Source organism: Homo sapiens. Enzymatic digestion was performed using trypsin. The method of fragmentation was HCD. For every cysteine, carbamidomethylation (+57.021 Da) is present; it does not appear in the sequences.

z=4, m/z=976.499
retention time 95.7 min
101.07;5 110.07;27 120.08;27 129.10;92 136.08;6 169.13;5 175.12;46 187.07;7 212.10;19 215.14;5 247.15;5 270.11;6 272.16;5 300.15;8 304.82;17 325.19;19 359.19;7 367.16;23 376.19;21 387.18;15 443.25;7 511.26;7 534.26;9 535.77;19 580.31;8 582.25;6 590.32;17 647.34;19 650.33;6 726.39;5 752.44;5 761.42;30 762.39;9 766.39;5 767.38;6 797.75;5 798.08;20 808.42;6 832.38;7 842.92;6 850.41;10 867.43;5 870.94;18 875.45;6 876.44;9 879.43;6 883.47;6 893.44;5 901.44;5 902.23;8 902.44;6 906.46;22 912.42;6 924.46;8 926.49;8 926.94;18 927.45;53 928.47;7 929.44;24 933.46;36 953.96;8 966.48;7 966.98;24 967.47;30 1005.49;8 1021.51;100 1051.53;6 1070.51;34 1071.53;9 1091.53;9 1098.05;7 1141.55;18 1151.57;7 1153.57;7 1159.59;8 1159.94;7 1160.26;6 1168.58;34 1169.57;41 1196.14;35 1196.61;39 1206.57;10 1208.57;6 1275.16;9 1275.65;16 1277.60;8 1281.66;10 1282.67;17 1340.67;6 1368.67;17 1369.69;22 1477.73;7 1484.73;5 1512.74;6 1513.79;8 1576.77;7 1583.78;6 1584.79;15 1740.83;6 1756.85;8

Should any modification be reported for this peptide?
Yes, record deamidation on N30.

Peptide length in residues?
A total of 37 residues.

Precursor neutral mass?
Using (m/z − 1.00728) × 4, the mass is 3901.967 Da.

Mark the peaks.
y1 at 175.12, y9 at 933.46, y23^2 at 1196.14, y10 at 1070.51, y7 at 761.42, imm. H at 110.07, imm. F at 120.08, y18^2 at 906.46, PNL internal at 325.19, y10^2 at 535.77, y17^2 at 870.94, y11 at 1141.55, y13 at 1368.67, y25^2+i at 1275.65, y8 at 876.44, y25^2 at 1275.16, b3 at 300.15, b2 at 187.07, y19-NH3^2 at 966.48, b17^2 at 928.47, y21^2 at 1098.05, y19^3 at 650.33, b8 at 883.47, a3 at 272.16, b7 at 752.44, y26^3 at 893.44, imm. Q at 101.07, y23^3 at 797.75

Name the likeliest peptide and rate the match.
* DAIKPNLMQTLEGTPVFVHAGPFANIAHGN[+0.9840]SSIIADR: 99%

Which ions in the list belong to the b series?
b2, b3, b7, b8 and b17.

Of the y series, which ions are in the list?
y1, y7, y8, y9, y10, y11, y13, y17, y18, y19, y21, y23, y25 and y26.

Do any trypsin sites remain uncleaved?
No missed sites.

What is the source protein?
C-1-tetrahydrofolate synthase, cytoplasmic (MTHFD1, P11586), residues 617 to 653.